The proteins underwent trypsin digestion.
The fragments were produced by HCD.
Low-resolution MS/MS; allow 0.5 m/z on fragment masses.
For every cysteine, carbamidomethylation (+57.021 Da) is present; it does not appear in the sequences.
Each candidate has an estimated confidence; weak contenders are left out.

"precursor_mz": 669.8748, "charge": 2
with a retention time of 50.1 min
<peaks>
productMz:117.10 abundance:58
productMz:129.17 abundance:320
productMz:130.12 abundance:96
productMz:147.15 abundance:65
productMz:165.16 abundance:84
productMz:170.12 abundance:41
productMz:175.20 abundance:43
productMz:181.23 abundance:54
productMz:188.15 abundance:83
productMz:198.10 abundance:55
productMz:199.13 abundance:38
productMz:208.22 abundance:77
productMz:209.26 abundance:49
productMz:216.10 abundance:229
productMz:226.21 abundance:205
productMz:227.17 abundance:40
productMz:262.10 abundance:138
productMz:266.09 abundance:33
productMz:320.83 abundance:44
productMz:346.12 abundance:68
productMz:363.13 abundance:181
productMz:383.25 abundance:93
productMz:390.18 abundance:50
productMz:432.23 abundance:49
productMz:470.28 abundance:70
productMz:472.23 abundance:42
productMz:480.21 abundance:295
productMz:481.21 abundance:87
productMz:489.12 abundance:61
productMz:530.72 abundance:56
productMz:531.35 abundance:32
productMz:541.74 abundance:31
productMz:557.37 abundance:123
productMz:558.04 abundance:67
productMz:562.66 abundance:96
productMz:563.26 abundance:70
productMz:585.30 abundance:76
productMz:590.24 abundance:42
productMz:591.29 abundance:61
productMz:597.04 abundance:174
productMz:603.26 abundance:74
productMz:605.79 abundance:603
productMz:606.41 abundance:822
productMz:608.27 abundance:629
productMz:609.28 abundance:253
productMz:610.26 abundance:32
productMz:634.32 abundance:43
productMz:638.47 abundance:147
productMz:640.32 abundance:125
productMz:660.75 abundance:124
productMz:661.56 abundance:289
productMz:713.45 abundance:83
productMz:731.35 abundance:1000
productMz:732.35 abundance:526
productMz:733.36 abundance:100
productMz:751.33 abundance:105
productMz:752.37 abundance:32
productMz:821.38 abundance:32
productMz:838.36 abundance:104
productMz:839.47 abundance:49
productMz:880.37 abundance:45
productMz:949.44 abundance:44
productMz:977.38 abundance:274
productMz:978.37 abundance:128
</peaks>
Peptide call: KPPGLDPPFKDK
Assignment confidence: 0.99
Also possible: none close
Mods: none
Chemical formula: C63H99N15O17
Monoisotopic mass: 1337.7343 Da
Error: +0.5 ppm
Share of listed intensity explained: 55%
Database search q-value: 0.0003
Annotated peaks: y1 (147.15) | y2 (262.10) | y3 (390.18) | y5 (634.32) | y6 (731.35) | y8^2 (480.21) | y10^2 (557.37) | y11^2 (605.79) | b2 (226.21) | b6 (608.27) | b9 (949.44) | y1-H2O (129.17) | y6-H2O (713.45) | b2-H2O (208.22) | b4-NH3 (363.13) | b6-H2O (590.24) | b6-NH3 (591.29) | a2 (198.10) | b11^2 or y11-H2O^2 (597.04) | precursor-H2O^2 (660.75) | b6 M+1 (609.28) | y6 M+1 (732.35)